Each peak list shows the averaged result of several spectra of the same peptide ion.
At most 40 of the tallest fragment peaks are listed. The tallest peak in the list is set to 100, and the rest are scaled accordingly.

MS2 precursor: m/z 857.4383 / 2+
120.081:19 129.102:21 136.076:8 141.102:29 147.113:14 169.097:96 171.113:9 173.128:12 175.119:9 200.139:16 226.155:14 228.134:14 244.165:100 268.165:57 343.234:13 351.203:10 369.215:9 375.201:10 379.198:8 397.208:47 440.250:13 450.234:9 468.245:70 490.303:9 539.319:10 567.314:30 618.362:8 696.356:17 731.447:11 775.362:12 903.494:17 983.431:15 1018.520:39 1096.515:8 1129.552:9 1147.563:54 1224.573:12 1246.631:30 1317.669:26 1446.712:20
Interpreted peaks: F immonium = 120.081 | y1-H2O = 129.102 | a2 = 141.102 | y1 = 147.113 | b2 = 169.097 | int(AV) = 171.113 | y2-H2O = 226.155 | y2 = 244.165 | b3 = 268.165 | y3 = 343.234 | a4 = 369.215 | int(QFV) = 375.201 | b4-H2O = 379.198 | b4 = 397.208 | a5 = 440.250 | b5-H2O = 450.234 | b5 = 468.245 | y4 = 490.303 | a6 = 539.319 | b6 = 567.314 | y5 = 618.362 | b7 = 696.356 | y6 = 731.447 | y8 = 903.494 | b10 = 983.431 | y9 = 1018.520 | b11 = 1096.515 | y10-H2O = 1129.552 | y10 = 1147.563 | b12 = 1224.573 | y11 = 1246.631 | y12 = 1317.669 | y13 = 1446.712
Possible identities: {"PAVEAVEN[+0.9840]GDIQFVPK": 0.99}
Mods: deamidation on N8; Elemental formula: C77H120N18O26; Cleavages seen: 13 of 15

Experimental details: Source organism: Escherichia coli. Tandem mass spectra were obtained by HCD.